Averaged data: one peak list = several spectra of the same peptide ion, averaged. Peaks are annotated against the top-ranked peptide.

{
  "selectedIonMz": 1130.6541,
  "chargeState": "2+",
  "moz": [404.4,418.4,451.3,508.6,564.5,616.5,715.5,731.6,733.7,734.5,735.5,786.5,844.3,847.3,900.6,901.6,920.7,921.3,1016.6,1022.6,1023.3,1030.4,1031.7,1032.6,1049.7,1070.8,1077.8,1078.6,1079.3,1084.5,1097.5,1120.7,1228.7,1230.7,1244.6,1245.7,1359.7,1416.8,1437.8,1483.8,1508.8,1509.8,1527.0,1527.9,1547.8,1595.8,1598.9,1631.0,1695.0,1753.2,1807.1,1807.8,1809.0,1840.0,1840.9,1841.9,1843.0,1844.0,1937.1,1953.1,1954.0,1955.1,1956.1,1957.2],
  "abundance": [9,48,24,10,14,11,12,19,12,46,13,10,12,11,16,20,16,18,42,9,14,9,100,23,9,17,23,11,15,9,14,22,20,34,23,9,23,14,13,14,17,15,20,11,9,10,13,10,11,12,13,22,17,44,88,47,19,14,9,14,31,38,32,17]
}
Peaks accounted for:
ion	m/z
y1	451.3
y4	734.5
y7	1031.7
y9	1244.6
y10	1359.7
y11	1416.8
y15	1843.0
b1	418.4
b4	731.6
b6	901.6
b7	1016.6
b12	1527.0
b12-H2O	1508.8
y4 isotope	735.5
y7 isotope	1032.6
y9 isotope	1245.7
b12-H2O isotope	1509.8
b12 isotope	1527.9
y15 isotope	1844.0
Best candidate: [iTRAQ8plex]-LAIELGDNVPSLPEGK[iTRAQ8plex] (99%)
PTMs: an iTRAQ 8-plex tag on the N-terminus and an iTRAQ 8-plex tag on K16 | Molecular formula: C87[13C]14H170N24[15N]2O31 | Theoretical neutral mass: 2259.2936 Da | From protein: Coatomer subunit alpha-2 (At2g21390, Q9SJT9) | Location: 776-791 | Stretches of unproven order: A2-E4, N8-V9, P10-L12, P13-G15

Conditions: Derived from Arabidopsis thaliana. Frag. method: CID. Expect fragment mass errors of up to 0.5 m/z.